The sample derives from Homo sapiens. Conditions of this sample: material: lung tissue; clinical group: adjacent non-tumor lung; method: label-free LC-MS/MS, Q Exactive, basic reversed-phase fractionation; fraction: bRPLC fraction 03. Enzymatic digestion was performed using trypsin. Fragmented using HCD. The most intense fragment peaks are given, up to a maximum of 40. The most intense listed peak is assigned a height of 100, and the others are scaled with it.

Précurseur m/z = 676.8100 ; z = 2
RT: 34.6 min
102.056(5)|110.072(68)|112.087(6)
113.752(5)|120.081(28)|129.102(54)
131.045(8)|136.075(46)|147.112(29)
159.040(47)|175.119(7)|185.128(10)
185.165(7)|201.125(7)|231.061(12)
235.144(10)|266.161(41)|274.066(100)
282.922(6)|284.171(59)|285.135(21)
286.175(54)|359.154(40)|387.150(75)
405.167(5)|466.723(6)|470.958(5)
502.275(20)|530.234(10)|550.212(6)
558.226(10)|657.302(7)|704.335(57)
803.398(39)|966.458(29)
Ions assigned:
147.112 y1
284.171 y2
502.275 y4
704.335 y6
803.398 y7
966.458 y8
159.040 b1
274.066 b2
387.150 b3
550.212 b4
129.102 y1-H2O
266.161 y2-H2O
131.045 a1
359.154 a3
285.135 int(FH)
110.072 H immonium
120.081 F immonium
136.075 Y immonium
Best candidate: [Carbamyl]-DDLYVSDAFHK
ID confidence: confident
Formula: C60H85N15O21; Monoisotopic mass: 1351.6044 Da; Share of listed intensity explained: 82%; Protein match: Antithrombin-III (SERPINC1, P01008); Position in protein: 392-402; Protein's organism: Homo sapiens; Precursor neutral mass: 1351.605 Da; Stretches of unproven order: S6-D7, A8-F9